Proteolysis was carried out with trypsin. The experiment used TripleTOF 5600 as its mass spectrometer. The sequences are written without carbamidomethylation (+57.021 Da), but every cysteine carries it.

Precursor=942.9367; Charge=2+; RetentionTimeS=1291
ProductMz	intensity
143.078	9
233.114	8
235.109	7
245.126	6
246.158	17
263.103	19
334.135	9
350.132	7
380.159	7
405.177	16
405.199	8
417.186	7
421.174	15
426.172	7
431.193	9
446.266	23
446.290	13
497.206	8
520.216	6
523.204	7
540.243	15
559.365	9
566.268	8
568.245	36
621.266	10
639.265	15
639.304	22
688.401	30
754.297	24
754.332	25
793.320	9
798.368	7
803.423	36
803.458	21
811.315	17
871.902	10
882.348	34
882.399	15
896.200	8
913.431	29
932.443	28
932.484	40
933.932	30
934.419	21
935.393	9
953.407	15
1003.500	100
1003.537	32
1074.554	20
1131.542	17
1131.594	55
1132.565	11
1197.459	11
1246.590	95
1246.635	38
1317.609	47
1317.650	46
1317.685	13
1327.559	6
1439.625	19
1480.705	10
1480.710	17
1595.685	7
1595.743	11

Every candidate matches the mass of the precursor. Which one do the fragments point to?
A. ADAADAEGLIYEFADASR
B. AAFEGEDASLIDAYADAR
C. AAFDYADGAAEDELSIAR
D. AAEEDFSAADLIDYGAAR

The answer is C, AAFDYADGAAEDELSIAR. Per candidate, the matched b and y ions number 0 for A, 4 for B, 23 for C and 2 for D.

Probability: 99%
Matched peaks: 246.158 [y2]; 446.266 [y4]; 559.365 [y5]; 688.401 [y6]; 803.423 [y7]; 932.484 [y8]; 1003.500 [y9]; 1074.554 [y10]; 1131.542 [y11]; 1246.590 [y12]; 1317.609 [y13]; 1480.705 [y14]; 1595.743 [y15]; 798.368 [y15++]; 871.902 [y16++]; 405.177 [b4]; 568.245 [b5]; 639.265 [b6]; 754.297 [b7]; 811.315 [b8]; 882.348 [b9]; 953.407 [b10]; 1197.459 [b12]; 621.266 [b6-H2O]; 793.320 [b8-H2O]; 935.393 [b10-H2O]; 540.243 [a5]; 933.932 [p-H2O++]; 934.419 [p-NH3++]; 235.109 [internal-YA]; 263.103 [internal-FD]; 350.132 [internal-DYA]; 497.206 [internal-AFDY]